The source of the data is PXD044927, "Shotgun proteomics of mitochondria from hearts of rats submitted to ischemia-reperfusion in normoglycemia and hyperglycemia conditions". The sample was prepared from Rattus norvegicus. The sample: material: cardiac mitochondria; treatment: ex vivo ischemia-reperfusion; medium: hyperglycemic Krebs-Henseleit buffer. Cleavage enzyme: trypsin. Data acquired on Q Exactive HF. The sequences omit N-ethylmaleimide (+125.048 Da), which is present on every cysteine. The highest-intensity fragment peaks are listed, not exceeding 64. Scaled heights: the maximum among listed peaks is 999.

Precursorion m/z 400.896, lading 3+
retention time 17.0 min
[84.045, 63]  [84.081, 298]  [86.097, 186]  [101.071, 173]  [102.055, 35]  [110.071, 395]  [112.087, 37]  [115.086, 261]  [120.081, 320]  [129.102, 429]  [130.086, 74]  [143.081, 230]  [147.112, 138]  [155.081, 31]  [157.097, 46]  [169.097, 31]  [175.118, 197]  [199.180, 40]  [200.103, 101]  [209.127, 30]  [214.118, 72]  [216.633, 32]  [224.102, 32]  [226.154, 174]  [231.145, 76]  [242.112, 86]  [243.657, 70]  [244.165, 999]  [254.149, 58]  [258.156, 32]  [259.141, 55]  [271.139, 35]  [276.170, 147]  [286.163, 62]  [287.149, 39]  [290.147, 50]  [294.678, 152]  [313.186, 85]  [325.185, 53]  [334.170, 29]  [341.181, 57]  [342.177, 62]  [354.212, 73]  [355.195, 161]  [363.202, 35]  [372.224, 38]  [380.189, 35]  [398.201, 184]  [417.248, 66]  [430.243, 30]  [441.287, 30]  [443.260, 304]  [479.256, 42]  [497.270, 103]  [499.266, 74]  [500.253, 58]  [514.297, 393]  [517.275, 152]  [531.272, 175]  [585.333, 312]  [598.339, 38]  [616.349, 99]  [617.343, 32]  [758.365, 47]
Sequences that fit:
1) FKSPGVAAAQPK, 99%
Modified residues: none | Theoretical neutral mass: 1199.6663 Da | Intensity explained: 74% | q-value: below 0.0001 | Protein: Electrogenic aspartate/glutamate antiporter SLC25A12, mitochondrial (Slc25a12, F1LX07) | Residues: 659-670 | Organism: Rattus norvegicus | Measured neutral mass: 1199.666 Da | Order not shown by the fragments: F1-K2, P4-G5
Fragment ions: 84.045 is immonium Q-NH3; 84.081 is immonium K-NH3; 101.071 is immonium Q; 115.086 is AA-CO internal; 120.081 is immonium F; 129.102 is y1-H2O+; 130.086 is y1-NH3+; 143.081 is AA internal; 147.112 is y1+; 155.081 is PG internal; 157.097 is GV internal; 200.103 is AQ internal; 214.118 is AAA internal; 224.102 is SPG-H2O internal; 226.154 is y2-H2O+; 242.112 is SPG internal; 244.165 is y2+; 254.149 is PGV internal; 258.156 is b2-H2O+; 259.141 is b5++; 271.139 is AAQ internal; 276.170 is b2+; 313.186 is KSP internal; 325.185 is PGVA internal; 341.181 is SPGV internal; 342.177 is AAAQ internal; 354.212 is y3-H2O+; 355.195 is y3-NH3+; 363.202 is b3+; 372.224 is y3+; 443.260 is y4+; 479.256 is b10++; 497.270 is y5-NH3+; 499.266 is b5-H2O+; 500.253 is b5-NH3+; 514.297 is y5+; 517.275 is b5+; 585.333 is y6+; 598.339 is b6-H2O+; 616.349 is b6+